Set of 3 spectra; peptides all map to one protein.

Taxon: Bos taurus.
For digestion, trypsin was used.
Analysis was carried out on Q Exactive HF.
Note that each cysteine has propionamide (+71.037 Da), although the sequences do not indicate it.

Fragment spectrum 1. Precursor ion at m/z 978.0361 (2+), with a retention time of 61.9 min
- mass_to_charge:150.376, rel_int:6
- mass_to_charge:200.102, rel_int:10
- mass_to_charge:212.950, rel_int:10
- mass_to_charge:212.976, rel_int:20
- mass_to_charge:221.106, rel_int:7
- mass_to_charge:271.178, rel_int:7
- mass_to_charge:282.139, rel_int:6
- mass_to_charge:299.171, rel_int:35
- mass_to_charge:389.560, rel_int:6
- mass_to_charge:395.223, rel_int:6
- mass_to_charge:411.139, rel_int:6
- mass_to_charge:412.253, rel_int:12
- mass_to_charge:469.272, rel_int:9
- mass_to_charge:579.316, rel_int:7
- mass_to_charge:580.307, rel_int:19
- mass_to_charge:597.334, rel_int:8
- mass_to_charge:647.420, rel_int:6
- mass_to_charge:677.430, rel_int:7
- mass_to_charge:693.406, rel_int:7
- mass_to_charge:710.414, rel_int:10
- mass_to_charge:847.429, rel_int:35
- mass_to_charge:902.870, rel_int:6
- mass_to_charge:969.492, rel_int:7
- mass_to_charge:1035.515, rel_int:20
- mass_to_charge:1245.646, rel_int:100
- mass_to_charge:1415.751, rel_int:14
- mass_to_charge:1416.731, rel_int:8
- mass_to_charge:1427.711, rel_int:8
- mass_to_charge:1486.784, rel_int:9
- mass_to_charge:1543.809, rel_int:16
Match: QAVLGAGLPISTPCTTINK, almost certain
Assignments: {"200.102": "b2", "271.178": "a3", "282.139": "b3-NH3", "299.171": "b3", "395.223": "b4-NH3", "412.253": "b4", "469.272": "b5", "579.316": "b7-H2O", "580.307": "b7-NH3", "597.334": "b7", "710.414": "b8", "847.429": "y7", "1035.515": "y9", "1245.646": "y11", "1415.751": "y13", "1486.784": "y14", "1543.809": "y15"}

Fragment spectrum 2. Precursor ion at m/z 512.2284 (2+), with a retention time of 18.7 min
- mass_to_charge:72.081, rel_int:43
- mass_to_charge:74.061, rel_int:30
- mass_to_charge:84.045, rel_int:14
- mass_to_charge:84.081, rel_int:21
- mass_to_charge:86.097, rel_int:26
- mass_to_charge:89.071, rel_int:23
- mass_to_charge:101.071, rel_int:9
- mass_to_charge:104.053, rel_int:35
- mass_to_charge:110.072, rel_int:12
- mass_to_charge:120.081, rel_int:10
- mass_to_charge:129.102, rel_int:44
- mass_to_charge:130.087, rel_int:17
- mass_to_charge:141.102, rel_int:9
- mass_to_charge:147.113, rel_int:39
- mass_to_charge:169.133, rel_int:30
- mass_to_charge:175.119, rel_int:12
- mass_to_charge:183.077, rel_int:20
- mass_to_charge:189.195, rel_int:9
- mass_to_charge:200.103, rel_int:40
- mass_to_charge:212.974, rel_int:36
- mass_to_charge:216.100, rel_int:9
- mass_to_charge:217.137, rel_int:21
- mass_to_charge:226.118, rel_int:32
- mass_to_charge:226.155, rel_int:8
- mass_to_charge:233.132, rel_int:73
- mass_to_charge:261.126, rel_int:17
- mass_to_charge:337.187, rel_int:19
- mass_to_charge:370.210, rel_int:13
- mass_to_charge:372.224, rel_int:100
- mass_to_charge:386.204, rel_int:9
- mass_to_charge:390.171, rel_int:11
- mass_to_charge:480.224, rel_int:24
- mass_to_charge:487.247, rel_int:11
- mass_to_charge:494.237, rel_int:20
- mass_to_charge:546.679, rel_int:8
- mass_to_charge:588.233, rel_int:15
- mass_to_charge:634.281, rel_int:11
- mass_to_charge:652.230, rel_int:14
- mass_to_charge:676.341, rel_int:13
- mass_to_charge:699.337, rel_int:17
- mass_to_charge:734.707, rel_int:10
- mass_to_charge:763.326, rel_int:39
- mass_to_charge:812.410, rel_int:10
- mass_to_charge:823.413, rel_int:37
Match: M[+15.9949]LEM[+15.9949]DPQK, almost certain
Assignments: {"84.045": "immonium E-H2O", "84.081": "immonium K-NH3", "86.097": "immonium L/I", "101.071": "immonium Q", "104.053": "immonium M", "129.102": "y1-H2O", "130.087": "y1-NH3", "147.113": "y1", "233.132": "a2", "261.126": "b2", "372.224": "y3", "390.171": "b3", "480.224": "prec-CH4SO(2+)", "487.247": "y4", "588.233": "b5-CH4SO", "634.281": "y5", "652.230": "b5", "763.326": "y6", "812.410": "y7-CH4SO"}

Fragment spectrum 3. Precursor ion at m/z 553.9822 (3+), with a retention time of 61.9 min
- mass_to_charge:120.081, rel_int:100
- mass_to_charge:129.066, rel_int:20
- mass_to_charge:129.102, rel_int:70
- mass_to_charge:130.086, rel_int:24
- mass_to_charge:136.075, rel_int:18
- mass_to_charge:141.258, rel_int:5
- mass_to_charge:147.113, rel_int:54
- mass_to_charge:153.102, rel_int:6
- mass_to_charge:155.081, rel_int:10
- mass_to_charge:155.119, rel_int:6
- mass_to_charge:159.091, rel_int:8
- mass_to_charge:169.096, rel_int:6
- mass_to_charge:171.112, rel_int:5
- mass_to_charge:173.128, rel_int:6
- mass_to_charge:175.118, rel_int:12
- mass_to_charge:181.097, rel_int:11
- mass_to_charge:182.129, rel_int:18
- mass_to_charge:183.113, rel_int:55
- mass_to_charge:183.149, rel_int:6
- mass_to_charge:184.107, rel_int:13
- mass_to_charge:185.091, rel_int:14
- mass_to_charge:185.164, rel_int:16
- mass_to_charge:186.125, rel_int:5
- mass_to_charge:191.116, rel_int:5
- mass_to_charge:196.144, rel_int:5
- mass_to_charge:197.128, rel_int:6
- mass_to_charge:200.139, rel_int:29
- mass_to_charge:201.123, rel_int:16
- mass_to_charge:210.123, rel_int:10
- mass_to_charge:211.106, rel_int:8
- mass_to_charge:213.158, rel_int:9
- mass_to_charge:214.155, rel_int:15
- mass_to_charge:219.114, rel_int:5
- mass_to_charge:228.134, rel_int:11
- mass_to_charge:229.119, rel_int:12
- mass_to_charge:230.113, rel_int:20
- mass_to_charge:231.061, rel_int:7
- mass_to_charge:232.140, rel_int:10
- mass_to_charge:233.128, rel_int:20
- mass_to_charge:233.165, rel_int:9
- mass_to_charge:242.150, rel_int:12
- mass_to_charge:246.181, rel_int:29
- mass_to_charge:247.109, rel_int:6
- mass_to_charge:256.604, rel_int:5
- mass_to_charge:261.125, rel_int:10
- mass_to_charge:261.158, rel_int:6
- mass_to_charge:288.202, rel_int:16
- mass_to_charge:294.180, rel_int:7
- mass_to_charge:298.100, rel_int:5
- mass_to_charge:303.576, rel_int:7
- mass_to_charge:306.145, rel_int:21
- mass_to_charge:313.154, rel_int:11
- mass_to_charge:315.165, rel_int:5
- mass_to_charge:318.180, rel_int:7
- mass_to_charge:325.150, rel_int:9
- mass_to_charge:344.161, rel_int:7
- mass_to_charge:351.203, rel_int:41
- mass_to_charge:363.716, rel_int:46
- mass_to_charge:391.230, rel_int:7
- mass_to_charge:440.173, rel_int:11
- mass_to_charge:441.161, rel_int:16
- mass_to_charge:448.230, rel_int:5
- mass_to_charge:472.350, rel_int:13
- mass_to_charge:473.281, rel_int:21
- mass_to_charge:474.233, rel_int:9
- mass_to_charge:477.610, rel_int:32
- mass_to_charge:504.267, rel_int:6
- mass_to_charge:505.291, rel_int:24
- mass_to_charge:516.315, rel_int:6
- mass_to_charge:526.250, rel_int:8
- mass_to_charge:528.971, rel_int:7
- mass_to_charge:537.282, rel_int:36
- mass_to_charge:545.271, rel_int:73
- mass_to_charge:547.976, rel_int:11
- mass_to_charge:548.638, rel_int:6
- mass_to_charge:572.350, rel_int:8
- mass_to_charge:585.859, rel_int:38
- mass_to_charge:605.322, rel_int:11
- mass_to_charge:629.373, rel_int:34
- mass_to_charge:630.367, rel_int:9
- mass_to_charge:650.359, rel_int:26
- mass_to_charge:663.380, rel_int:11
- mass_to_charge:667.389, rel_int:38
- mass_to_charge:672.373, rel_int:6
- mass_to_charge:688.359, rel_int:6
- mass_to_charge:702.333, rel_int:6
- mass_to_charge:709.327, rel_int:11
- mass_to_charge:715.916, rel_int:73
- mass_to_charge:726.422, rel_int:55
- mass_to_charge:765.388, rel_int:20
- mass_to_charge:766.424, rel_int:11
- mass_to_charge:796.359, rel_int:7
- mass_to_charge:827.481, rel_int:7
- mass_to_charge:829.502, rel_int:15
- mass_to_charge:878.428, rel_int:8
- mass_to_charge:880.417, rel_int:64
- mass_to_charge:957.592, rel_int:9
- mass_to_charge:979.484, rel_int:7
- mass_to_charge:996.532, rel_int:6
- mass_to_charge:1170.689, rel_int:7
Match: GATPYGGVKLEDLIVK, almost certain
Assignments: {"129.066": "b2", "129.102": "y1-H2O", "130.086": "y1-NH3", "136.075": "immonium Y", "147.113": "y1", "230.113": "b3", "246.181": "y2", "472.350": "y4", "474.233": "internal-PYGGV", "477.610": "y13(3+)", "537.282": "b11(2+)", "547.976": "prec-H2O(3+)", "585.859": "y11(2+)", "667.389": "y12(2+)", "715.916": "y13(2+)", "829.502": "y7", "957.592": "y8"}

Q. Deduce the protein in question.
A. Acetyl-CoA acetyltransferase, mitochondrial (ACAT1, Q29RZ0).

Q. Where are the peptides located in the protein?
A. QAVLGAGLPISTPCTTINK (101-119), GATPYGGVKLEDLIVK (161-176), MLEMDPQK (361-368).

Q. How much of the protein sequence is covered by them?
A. Together they cover 43 out of 422 residues (10%).